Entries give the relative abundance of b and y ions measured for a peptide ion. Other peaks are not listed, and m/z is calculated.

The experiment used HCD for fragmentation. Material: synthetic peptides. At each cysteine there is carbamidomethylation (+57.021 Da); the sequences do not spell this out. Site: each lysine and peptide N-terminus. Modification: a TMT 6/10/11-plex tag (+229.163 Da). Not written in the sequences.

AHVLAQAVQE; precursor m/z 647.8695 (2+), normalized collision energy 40
148.060(0.070) <y1>
276.119(0.130) <y2>
301.207(0.170) <b1>
361.232(0.690) <b5²⁺>
375.187(0.020) <y3>
425.261(0.770) <b6²⁺>
438.266(1.000) <b2>
460.779(0.260) <b7²⁺>
537.335(0.950) <b3>
650.419(0.520) <b4>
721.456(0.540) <b5>
849.514(0.280) <b6>
920.552(0.140) <b7>
1019.620(0.020) <b8>

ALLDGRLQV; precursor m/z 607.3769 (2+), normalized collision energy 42
118.086(0.030) <y1>
246.145(0.090) <y2>
258.169(0.010) <y4²⁺>
301.207(0.560) <b1>
359.229(0.020) <y3>
414.291(0.490) <b2>
428.266(0.320) <b6²⁺>
484.808(0.040) <b7²⁺>
515.330(0.030) <y4>
527.375(0.310) <b3>
548.837(0.050) <b8²⁺>
572.352(1.000) <y5>
642.402(0.620) <b4>
687.378(0.070) <y6>
699.424(0.100) <b5>
800.462(0.070) <y7>
913.547(0.100) <y8>

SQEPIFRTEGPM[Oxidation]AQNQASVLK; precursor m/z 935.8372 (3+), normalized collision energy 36
317.202(0.314) <b1>
376.276(1.000) <y1>
445.261(0.333) <b2>
489.360(0.824) <y2>
544.309(0.157) <b7²⁺>
574.303(0.961) <b3>
588.428(0.294) <y3>
594.832(0.059) <b8²⁺>
659.354(0.510) <b9²⁺>
671.356(0.098) <b4>
675.460(0.686) <y4>
687.864(0.118) <b10²⁺>
716.395(0.039) <y11²⁺>
736.391(0.059) <b11²⁺>
746.497(0.588) <y5>
784.440(0.314) <b5>
809.908(0.078) <b12²⁺>
845.427(0.039) <b13²⁺>
874.556(0.216) <y6>
931.509(0.314) <b6>
938.001(0.020) <y15²⁺>
966.478(0.078) <b15²⁺>
988.599(0.314) <y7>
1011.536(0.039) <y16²⁺>
1030.507(0.078) <b16²⁺>
1066.026(0.059) <b17²⁺>
1087.610(0.039) <b7>
1109.542(0.098) <b18²⁺>
1159.076(0.059) <b19²⁺>
1181.125(0.039) <y19²⁺>
1187.695(0.137) <y9>
1215.618(0.059) <b20²⁺>
1245.155(0.020) <y20²⁺>
1317.700(0.216) <b9>
1374.721(0.059) <b10>
1488.804(0.059) <y12>

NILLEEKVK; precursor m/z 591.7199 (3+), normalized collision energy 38
344.213(0.740) <b1>
376.276(1.000) <y1>
416.805(0.510) <y3²⁺>
457.297(0.620) <b2>
475.344(0.360) <y2>
481.326(0.560) <y4²⁺>
545.847(0.240) <y5²⁺>
570.381(0.640) <b3>
602.389(0.470) <y6²⁺>
649.908(0.490) <b7²⁺>
658.931(0.620) <y7²⁺>
683.465(0.280) <b4>
699.442(0.300) <b8²⁺>
715.473(0.360) <y8²⁺>
812.508(0.290) <b5>
941.551(0.150) <b6>
961.645(0.100) <y4>
1090.687(0.120) <y5>
1203.771(0.110) <y6>